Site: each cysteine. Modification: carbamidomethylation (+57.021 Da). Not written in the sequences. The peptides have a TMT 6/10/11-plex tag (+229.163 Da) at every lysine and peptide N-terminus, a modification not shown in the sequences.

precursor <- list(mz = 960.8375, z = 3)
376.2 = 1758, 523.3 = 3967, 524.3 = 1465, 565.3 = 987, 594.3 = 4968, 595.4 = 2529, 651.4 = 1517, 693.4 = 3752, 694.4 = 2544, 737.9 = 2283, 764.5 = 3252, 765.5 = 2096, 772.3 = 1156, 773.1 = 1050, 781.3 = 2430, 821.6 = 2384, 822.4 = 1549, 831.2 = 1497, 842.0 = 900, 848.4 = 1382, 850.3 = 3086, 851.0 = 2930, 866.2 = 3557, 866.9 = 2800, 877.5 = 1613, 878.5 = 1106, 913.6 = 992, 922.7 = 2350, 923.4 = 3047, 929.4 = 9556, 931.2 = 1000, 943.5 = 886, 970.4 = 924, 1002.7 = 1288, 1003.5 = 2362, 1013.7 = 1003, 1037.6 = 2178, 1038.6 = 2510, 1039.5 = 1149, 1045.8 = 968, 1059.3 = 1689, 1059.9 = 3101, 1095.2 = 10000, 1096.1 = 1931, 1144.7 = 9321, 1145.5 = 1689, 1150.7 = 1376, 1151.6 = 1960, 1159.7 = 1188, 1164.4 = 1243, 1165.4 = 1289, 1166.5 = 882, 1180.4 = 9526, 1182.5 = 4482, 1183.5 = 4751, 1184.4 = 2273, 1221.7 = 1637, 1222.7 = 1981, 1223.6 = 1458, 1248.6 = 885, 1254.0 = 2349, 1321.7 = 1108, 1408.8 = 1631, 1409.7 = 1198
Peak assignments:
| m/z | ion |
|---|---|
| 376.2 | y1 |
| 523.3 | y2 |
| 524.3 | y2 M+1 |
| 565.3 | b3 |
| 594.3 | y3 |
| 595.4 | y3 M+1 |
| 693.4 | y4 |
| 764.5 | y5 |
| 765.5 | y5 M+1 |
| 781.3 | b5 |
| 850.3 | y14^2+ |
| 866.2 | b15^2+ |
| 877.5 | y6 |
| 878.5 | y6 M+1 |
| 913.6 | b16-H2O^2+ |
| 922.7 | b16^2+ |
| 1002.7 | b17^2+ |
| 1037.6 | y7 |
| 1059.3 | b18^2+ |
| 1150.7 | y8 |
| 1164.4 | b9-H2O |
| 1182.5 | b9 |
| 1221.7 | y9 |
Peptide call: YGDESSNSLPGHSVALCLAVAFK
ID confidence: 0.99
Next best: -
Mods: only the fixed ones
Formula: C122[13C]8H204N30[15N]2O39S
Explained intensity: 34%
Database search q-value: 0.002
Protein: Nuclear cap-binding protein subunit 1 (NCBP1, Q09161)
Organism: Homo sapiens
Precursor neutral mass: 2879.491 Da
Residues the ladder does not order: Y1-D3, E4-S5, S6-L9, P10-V14

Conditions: Material from Homo sapiens was analysed. Recorded for this sample: run type: fraction series; strain: Jurkat; material: cells; health: T-cell acute lymphoblastic leukemia cell line; time: 4 hours; tmt channels: vehicle (DMSO) x3, ALV1 1 µM, ALV2 1 µM; fraction: 6. Digestion protease: trypsin. Spectra were acquired by CID fragmentation; the instrument was Orbitrap Fusion Lumos. Low-resolution MS/MS; allow 0.5 m/z on fragment masses.